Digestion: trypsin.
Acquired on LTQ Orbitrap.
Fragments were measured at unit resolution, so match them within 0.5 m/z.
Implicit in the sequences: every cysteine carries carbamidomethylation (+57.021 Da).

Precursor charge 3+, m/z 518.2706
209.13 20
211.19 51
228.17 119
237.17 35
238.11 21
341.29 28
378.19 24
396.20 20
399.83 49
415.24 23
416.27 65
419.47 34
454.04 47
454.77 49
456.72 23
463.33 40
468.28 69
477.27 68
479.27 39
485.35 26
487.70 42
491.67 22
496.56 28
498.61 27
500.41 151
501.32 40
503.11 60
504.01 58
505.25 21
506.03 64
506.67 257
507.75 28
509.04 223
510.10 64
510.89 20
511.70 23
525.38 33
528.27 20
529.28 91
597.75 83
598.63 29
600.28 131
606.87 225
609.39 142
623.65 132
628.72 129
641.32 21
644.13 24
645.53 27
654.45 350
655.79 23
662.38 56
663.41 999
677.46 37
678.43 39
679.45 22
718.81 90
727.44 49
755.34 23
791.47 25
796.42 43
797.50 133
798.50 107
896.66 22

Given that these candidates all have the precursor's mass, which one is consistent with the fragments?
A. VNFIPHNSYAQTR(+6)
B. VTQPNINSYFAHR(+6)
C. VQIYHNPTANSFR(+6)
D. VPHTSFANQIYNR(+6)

C. Tally of matched b and y ions: 4 for A, 2 for B, 17 for C and 3 for D.

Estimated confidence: 99%
Marked peaks:
- y3, 415.24
- y4, 529.28
- y5, 600.28
- y7^2+, 399.83
- y8^2+, 456.72
- y9^2+, 525.38
- y10^2+, 606.87
- y11^2+, 663.41
- b2, 228.17
- b3, 341.29
- b5, 641.32
- b6, 755.34
- b6^2+, 378.19
- b8^2+, 477.27
- y10-H2O^2+, 597.75
- y11-H2O^2+, 654.45
- y12-NH3^2+ or y12-H2O^2+, 718.81